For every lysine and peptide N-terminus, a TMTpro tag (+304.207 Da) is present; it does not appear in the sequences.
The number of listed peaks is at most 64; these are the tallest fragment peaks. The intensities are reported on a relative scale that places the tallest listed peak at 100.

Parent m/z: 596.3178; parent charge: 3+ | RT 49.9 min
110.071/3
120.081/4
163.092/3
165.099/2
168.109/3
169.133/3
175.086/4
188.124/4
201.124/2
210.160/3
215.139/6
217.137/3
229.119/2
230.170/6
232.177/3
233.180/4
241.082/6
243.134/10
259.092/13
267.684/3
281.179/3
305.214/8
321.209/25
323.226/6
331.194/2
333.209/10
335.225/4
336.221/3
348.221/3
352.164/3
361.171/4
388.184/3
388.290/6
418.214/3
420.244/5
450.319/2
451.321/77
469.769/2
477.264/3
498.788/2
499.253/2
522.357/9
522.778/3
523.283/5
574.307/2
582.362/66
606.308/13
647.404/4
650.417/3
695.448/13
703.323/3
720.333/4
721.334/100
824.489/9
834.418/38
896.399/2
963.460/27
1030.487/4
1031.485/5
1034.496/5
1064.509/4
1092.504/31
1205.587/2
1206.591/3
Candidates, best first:
1) DGEDLEELMK: 99%
Precursor mass error: +0.0 ppm
Backbone bonds with an ion: 9 of 9
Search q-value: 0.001
What each peak is:
internal-DL-CO: 201.124
internal-LE-CO: 215.139
internal-DL: 229.119
internal-EE-H2O: 241.082
internal-LE: 243.134
internal-EE: 259.092
whole tag: 305.214
b1: 420.244
y1: 451.321
b2: 477.264
y2: 582.362
b3: 606.308
y3: 695.448
b4-H2O: 703.323
b4: 721.334
y4: 824.489
b5: 834.418
b6: 963.460
a7: 1064.509
b7: 1092.504
b8: 1205.587
b8 13C: 1206.591

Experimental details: Organism of origin: Mus musculus. Peptides were produced with trypsin as the protease. Frag. method: HCD.